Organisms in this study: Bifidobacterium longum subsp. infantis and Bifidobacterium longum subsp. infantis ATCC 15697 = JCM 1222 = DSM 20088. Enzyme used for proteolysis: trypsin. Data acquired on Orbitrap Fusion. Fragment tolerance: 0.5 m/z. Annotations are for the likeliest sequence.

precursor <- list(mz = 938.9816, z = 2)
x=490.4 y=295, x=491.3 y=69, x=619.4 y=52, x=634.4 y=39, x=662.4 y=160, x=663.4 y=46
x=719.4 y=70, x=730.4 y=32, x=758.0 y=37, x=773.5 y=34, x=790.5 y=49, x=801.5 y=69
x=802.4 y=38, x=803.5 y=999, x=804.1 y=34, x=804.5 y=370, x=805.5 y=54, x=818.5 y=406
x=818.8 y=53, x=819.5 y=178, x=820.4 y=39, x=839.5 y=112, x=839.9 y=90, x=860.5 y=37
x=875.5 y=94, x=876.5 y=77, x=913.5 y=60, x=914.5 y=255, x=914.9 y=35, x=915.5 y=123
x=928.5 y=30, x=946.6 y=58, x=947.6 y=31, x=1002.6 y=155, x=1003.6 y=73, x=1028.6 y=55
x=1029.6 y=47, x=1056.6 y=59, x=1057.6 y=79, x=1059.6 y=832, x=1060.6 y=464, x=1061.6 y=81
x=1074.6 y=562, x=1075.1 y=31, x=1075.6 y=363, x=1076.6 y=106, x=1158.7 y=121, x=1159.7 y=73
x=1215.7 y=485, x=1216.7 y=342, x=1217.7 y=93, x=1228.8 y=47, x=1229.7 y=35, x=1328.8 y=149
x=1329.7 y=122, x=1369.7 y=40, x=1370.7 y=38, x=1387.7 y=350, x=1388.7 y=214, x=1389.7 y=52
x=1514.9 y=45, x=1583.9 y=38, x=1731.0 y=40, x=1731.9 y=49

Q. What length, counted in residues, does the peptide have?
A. It has 17 residues.

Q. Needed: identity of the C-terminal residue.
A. Lysine (K)

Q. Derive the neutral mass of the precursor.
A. The calculation (m/z − 1.00728) × 2 returns 1875.949 Da.

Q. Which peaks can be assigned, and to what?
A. y4 at 490.4, y5 +E at 619.4, y7 +PS at 803.5, y9 +AQ at 1002.6, y10 +G at 1059.6, y11 +V at 1158.7, y12 +G at 1215.7, y13 +L at 1328.8, y14 +W at 1514.9, y14++ at 758.0, y15++ +Y at 839.5, b5 at 662.4, b6 +G at 719.4, b7 +V at 818.5, b8 +G at 875.5, b9 +A at 946.6, b10 +Q at 1074.6, b13 +PSE at 1387.7, b15 +PV at 1583.9, b16 +F at 1731.0, y8-H2O at 913.5, y8-NH3 at 914.5, b7-NH3 at 801.5, b9-H2O at 928.5, b10-H2O at 1056.6, b10-NH3 at 1057.6, b13-H2O at 1369.7, a5 at 634.4, a7 at 790.5, y4 iso1 at 491.3, b5 iso1 at 663.4, b7-NH3 iso1 at 802.4, b9 iso1 at 947.6, y9 iso1 at 1003.6, y10 iso1 at 1060.6, y11 iso1 at 1159.7, y12 iso1 at 1216.7, y13 iso1 at 1329.7, b13 iso1 at 1388.7, b16 iso1 at 1731.9

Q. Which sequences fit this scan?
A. AQYWLGVGAQPSEPVFK - confident, 99%

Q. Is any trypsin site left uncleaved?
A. Missed sites: 0.

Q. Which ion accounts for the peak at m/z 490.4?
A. For m/z 490.4, the assignment is y4: the last 4 residues (PVFK), charge 1+.